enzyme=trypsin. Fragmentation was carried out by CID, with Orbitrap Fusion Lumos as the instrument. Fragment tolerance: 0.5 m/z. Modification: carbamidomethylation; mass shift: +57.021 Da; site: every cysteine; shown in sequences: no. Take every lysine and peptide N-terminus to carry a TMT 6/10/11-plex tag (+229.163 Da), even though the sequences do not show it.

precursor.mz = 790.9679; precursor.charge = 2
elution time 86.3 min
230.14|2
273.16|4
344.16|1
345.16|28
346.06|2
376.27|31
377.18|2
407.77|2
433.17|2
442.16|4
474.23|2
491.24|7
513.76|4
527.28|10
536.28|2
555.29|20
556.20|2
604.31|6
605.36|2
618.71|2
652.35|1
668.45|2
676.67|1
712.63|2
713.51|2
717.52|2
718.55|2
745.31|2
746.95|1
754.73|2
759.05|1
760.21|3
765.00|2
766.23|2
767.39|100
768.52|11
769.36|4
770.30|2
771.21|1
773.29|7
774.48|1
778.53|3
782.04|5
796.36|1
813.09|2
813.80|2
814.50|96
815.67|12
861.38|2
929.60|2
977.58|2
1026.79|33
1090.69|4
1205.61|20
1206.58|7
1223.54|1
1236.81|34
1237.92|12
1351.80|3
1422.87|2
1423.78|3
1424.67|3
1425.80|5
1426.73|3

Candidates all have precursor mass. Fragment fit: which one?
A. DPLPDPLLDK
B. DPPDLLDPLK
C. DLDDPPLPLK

Answer A: DPLPDPLLDK. Matches (b and y ions) = 19 for A, 9 for B and 6 for C.

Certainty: very strong
Peak annotations: 767.39 is b5, 814.50 is y5, 1236.81 is y9, 1026.79 is y7, 376.27 is y1, 345.16 is b1, 555.29 is b3, 1205.61 is b9, 1237.92 is y9 iso1, 815.67 is y5 iso1, 768.52 is b5 iso1, 527.28 is a3, 1206.58 is b9 iso1, 491.24 is y2, 604.31 is y3, 782.04 is precursor-H2O^2, 1090.69 is b8, 442.16 is b2, 513.76 is y7^2, 605.36 is y3 iso1, 407.77 is y5^2, 556.20 is b3 iso1, 377.18 is y1 iso1